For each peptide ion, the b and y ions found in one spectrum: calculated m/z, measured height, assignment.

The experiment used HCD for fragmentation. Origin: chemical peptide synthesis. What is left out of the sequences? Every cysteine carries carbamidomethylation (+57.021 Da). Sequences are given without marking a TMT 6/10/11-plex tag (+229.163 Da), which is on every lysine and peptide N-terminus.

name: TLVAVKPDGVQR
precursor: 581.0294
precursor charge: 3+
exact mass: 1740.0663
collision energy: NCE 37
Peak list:
175.119  35 "y1"
303.178  3 "y2"
331.218  18 "b1"
402.246  1 "y3"
444.302  20 "b2"
459.267  100 "y4"
514.806  6 "y7 2+"
535.871  67 "b6 2+"
543.370  21 "b3"
564.340  6 "y8 2+"
574.294  5 "y5"
599.859  16 "y9 2+"
614.407  22 "b4"
641.910  72 "b8 2+"
649.393  14 "y10 2+"
670.421  22 "b9 2+"
671.347  28 "y6"
705.935  29 "y11 2+"
713.476  14 "b5"
719.955  18 "b10 2+"
783.985  22 "b11 2+"
1028.605  5 "y7"
1127.673  8 "y8"
1198.711  6 "y9"
1410.863  2 "y11"
//

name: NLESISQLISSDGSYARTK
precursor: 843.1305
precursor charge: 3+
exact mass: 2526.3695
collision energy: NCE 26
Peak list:
344.213  10 "b1"
376.276  12 "y1"
457.297  9 "b2"
477.323  5 "y2"
506.293  100 "y7 2+"
563.806  2 "y8 2+"
586.340  14 "b3"
607.322  2 "y9 2+"
650.838  8 "y10 2+"
673.372  10 "b4"
707.380  5 "y11 2+"
763.922  5 "y12 2+"
786.456  11 "b5"
827.952  4 "y13 2+"
867.525  2 "y5"
871.468  14 "y14 2+"
873.488  6 "b6"
928.010  3 "y15 2+"
971.526  14 "y16 2+"
1001.547  16 "b7"
1011.578  10 "y7"
1026.034  3 "b17 2+"
1036.047  11 "y17 2+"
1092.589  9 "y18 2+"
1114.631  12 "b8"
1213.637  5 "y9"
1227.715  7 "b9"
1300.669  17 "y10"
1413.754  7 "y11"
1516.806  19 "b12"
//

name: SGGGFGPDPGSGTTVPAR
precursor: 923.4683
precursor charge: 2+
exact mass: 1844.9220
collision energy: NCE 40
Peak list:
175.119  13 "y1"
317.202  8 "b1"
343.209  14 "y3"
374.224  4 "b2"
431.245  6 "b3"
442.277  5 "y4"
488.267  13 "b4"
543.325  2 "y5"
635.335  12 "b5"
644.373  1 "y6"
692.357  14 "b6"
701.394  3 "y7"
788.426  2 "y8"
789.409  1 "b7"
845.448  2 "y9"
904.436  49 "b8"
942.500  100 "y10"
1058.510  1 "b10"
1154.580  1 "y12"
1211.601  2 "y13"
//

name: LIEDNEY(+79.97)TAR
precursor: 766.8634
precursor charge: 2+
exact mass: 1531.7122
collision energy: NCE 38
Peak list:
175.119  100 "y1"
246.156  14 "y2"
343.254  98 "b1"
347.204  10 "y3"
456.338  43 "b2"
585.381  28 "b3"
590.233  23 "y4"
700.408  57 "b4"
719.276  7 "y5"
814.451  21 "b5"
833.319  59 "y6"
943.493  43 "b6"
948.346  18 "y7"
1077.388  11 "y8"
1186.523  10 "b7"
1190.473  27 "y9"
1287.571  4 "b8"
//

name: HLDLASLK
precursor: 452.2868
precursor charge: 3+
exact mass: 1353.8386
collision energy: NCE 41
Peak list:
184.118  10 "b1 2+"
240.660  6 "b2 2+"
298.174  100 "b3 2+"
354.716  5 "b4 2+"
367.229  74 "b1"
376.276  77 "y1"
480.313  12 "b2"
489.360  24 "y2"
576.392  33 "y3"
595.340  97 "b3"
647.429  12 "y4"
708.424  6 "b4"
779.461  2 "b5"
//